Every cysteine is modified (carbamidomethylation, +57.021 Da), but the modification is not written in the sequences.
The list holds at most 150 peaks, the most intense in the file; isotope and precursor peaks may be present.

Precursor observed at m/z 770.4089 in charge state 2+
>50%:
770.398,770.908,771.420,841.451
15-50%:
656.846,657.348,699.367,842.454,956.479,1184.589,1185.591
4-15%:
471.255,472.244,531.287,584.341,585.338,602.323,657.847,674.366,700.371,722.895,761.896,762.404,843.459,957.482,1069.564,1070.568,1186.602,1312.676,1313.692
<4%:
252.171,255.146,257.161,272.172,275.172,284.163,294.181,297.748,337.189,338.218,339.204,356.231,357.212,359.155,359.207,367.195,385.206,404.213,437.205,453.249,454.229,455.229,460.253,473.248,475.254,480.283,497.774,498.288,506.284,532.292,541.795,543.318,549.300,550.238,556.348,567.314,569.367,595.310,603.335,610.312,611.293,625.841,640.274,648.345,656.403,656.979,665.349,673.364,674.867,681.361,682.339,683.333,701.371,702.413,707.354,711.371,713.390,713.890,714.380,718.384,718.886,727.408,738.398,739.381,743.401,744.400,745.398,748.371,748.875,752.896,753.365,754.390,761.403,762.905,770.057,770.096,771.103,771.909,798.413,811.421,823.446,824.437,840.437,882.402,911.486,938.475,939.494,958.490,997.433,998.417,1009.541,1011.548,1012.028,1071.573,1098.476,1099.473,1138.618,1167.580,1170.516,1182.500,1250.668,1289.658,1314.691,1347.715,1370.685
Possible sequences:
* NLKDLDPAAAATSPR | 99%
Molecular formula: C65H110N20O23
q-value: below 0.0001
Protein match: General secretion pathway protein E, N-terminal domain protein (MXAN_4667, Q1D3E0)
Position in protein: 169-183
Measured neutral mass: 1538.803 Da
Order taken from the database: P14-R15
Interpreted peaks:
- y9, 841.451
- y9+i, 842.454
- y12, 1184.589
- b6, 699.367
- y10, 956.479
- y12+i, 1185.591
- y13^2, 656.846
- y13^2+i, 657.348
- y11, 1069.564
- b4, 471.255
- y10+i, 957.482
- b6+i, 700.371
- precursor-17^2, 761.896
- precursor-17^2+i, 762.404
- b5, 584.341
- y11+i, 1070.568
- y13, 1312.676
- y13^2+2i, 657.847
- y9+2i, 843.459
- y12+2i, 1186.602
- y5, 531.287
- y6, 602.323
- b4-17, 454.229
- precursor-17^2+2i, 762.905
- b6-17, 682.339
- precursor-18^2, 761.403
- y7, 673.364
- b3-17, 339.204
- internal LKD, 357.212
- b3, 356.231
- y11+2i, 1071.573
- y2, 272.172
- y10+2i, 958.490
- b4-18, 453.249
- b5-17, 567.314
- y14^2, 713.390
- y8, 744.400
- y4, 460.253
- y10-18, 938.475
- b6+2i, 701.371
- y3, 359.207
- a5, 556.348
- y8+i, 745.398
- y2-17, 255.146
- b4-17+i, 455.229
- y5+i, 532.292
- b10, 1009.541
- b3-18, 338.218
- b6-18, 681.361
- y9-17, 824.437
- y9-18, 823.446
- y7^2, 337.189

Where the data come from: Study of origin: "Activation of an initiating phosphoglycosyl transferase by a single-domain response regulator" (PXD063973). Taxon: Myxococcus xanthus DK 1622. The sample: strain: DK1622 background; material: cells. Digestion was done with trypsin. The instrument was Orbitrap Exploris 480, and the fragmentation method was HCD.